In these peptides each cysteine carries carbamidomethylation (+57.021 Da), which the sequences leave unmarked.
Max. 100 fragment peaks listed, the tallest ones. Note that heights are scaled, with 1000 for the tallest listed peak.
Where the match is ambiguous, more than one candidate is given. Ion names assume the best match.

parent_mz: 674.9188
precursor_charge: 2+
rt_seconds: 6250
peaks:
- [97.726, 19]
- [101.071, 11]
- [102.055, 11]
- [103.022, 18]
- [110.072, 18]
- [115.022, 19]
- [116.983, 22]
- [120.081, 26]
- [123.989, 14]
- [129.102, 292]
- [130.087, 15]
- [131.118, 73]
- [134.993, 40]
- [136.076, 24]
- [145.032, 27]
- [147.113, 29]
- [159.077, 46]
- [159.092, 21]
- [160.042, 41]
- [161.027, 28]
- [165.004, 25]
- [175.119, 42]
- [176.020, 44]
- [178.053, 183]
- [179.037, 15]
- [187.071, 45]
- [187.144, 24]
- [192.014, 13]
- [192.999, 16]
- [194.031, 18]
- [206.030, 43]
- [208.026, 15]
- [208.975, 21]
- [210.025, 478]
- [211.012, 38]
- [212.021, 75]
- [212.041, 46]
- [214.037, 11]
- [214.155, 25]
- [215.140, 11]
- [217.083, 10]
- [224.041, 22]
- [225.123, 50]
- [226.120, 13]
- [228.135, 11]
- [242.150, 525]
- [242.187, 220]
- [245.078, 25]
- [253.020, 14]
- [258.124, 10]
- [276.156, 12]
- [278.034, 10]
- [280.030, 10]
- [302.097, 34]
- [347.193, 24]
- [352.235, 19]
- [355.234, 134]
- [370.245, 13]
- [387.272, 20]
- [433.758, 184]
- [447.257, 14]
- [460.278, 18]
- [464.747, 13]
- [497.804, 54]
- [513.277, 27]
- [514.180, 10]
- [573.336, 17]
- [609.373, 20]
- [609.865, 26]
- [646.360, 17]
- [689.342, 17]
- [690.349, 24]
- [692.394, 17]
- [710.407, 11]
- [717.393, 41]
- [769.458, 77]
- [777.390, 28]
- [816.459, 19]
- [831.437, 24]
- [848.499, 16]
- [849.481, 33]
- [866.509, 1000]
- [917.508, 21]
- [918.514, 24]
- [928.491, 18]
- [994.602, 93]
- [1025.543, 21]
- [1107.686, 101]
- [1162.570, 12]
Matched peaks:
  175.119 y1+ +R
  387.272 y3+ +LV
  573.336 y5+ +GE
  769.458 y7+ +PV
  866.509 y8+ +P
  433.758 y8++
  994.602 y9+ +K
  497.804 y9++
  1107.686 y10+ +L
  242.150 b2+ +LQ
  355.234 b3+ +L
  370.245 y3-NH3+
  848.499 y8-H2O+
  849.481 y8-NH3+
  609.373 y11-H2O++
  609.865 y11-NH3++
  225.123 b2-NH3+
  214.155 a2+
  159.077 internal GE-CO
  187.071 internal GE
  242.187 internal LK
  101.071 immonium Q
  102.055 immonium E
First choice: LQLKPPVGELVR (confidence 99%)
Mods: none | Theoretical neutral mass: 1347.8238 Da | Precursor mass error: -0.6 ppm | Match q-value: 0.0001 | Precursor neutral mass: 1347.823 Da | Order not fixed by the main ion series: L1-Q2, P6-V7, G8-E9, L10-V11

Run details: The sample derives from Drosophila melanogaster. Sample details: material: whole adult flies; extract: anti-GFP immunoprecipitate. Enzyme: trypsin. Recorded on Q Exactive.